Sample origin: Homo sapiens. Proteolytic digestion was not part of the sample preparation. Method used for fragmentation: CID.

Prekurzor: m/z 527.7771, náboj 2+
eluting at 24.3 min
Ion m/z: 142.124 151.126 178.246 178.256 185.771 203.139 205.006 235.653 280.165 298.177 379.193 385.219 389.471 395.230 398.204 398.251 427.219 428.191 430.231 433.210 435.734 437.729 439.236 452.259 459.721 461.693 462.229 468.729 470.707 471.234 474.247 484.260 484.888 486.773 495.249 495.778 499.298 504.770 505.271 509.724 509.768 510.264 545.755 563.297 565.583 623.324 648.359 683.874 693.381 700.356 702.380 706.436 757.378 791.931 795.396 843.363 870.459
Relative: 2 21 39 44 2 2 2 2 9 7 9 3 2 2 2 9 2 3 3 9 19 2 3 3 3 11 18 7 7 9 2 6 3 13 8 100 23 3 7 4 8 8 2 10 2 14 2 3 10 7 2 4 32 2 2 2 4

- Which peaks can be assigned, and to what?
  * 563.297 = y(4)
* 700.356 = y(5) +H
* 757.378 = y(6) +G
* 379.193 = y(6)++
* 870.459 = y(7) +L
* 435.734 = y(7)++
* 484.260 = y(8)++ +P
* 298.177 = b(3) +SPL
* 648.359 = b(6) +GHR
* 795.396 = b(7) +M[Oxidation]
* 398.204 = b(7)++
* 462.229 = b(8)++ +Q
* 499.298 = y(4)-CH4SO
* 693.381 = y(6)-CH4SO
* 427.219 = y(7)-NH3++
* 452.259 = y(8)-CH4SO++
* 280.165 = b(3)-H2O
* 474.247 = b(5)-H2O
* 495.778 = precursor-CH4SO++

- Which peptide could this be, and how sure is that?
  SPLGHRM[Oxidation]QL
Match confidence: confident, 99%

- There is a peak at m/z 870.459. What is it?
  Ion y(7) is the peak at m/z 870.459: the last 7 residues (LGHRMQL), charge 1+.

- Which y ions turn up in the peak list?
  y4, y5, y6, y7 and y8.

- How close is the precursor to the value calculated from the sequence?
  Theory gives m/z 527.7768; the error is then +0.7 ppm.

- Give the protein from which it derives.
  General transcription factor 3C polypeptide 2 (GTF3C2, Q8WUA4), residues 871 to 879.